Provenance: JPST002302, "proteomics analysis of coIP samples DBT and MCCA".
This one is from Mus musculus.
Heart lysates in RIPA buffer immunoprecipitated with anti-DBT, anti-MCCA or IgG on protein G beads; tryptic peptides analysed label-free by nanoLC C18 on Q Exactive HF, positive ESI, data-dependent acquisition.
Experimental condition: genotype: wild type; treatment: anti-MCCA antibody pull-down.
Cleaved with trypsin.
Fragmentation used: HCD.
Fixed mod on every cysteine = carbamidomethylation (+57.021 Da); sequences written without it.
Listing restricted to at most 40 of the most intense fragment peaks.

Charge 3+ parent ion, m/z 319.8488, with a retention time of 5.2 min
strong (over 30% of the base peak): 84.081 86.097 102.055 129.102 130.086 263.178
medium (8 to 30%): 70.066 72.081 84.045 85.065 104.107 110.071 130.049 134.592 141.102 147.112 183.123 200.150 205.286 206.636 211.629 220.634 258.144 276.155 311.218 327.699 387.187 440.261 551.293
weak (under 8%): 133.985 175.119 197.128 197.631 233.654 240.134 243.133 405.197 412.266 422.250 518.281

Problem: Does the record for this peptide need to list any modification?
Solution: Yes - cyclisation to pyroglutamate on the N-terminus.

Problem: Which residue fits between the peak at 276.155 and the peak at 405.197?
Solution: Delta = 129.042; match: glutamate (E) (residue mass 129.043).

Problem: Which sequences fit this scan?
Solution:
#1 (pyro)-QLKSLEEK, 0.90

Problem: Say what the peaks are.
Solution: [(84.08, "imm. K-17"), (86.10, "imm. L/I"), (129.10, "y1-18"), (102.06, "imm. E"), (130.09, "y1-17"), (84.05, "a1"), (147.11, "y1"), (387.19, "y3-18"), (258.14, "y2-18"), (276.16, "y2"), (405.20, "y3"), (518.28, "y4"), (197.13, "a2")]

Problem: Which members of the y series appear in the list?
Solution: y1, y2, y3 and y4.

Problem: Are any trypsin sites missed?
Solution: 1 missed: after K3.

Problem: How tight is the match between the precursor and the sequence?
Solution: Theoretical m/z = 319.8466, thus error = +7.0 ppm.